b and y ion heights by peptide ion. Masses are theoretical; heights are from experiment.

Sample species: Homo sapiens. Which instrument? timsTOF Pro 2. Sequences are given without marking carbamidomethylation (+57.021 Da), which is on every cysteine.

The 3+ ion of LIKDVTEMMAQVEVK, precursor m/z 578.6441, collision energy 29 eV
400.232/11 (b7²⁺)
470.297/31 (b4)
602.351/32 (y5)
673.388/45 (y6)
799.456/10 (b7)
804.428/100 (y7)
935.469/11 (y8)

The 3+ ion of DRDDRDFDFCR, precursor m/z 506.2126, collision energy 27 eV
272.135/50 (b2)
335.150/22 (y2)
387.162/73 (b3)
482.218/27 (y3)
502.189/28 (b4)
508.224/9 (y7²⁺)
518.210/80 (b8²⁺)
565.738/100 (y8²⁺)
591.744/10 (b9²⁺)
597.245/93 (y4)
623.251/49 (y9²⁺)
658.290/34 (b5)
671.759/45 (b10²⁺)
744.313/92 (y5)

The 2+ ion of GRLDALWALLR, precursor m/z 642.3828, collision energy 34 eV
214.130/76 (b2)
442.241/70 (b4)
626.362/100 (b6)
658.404/18 (y5)
842.525/21 (y7)
883.478/15 (b8)
957.552/15 (y8)
996.562/76 (b9)
1109.647/82 (b10)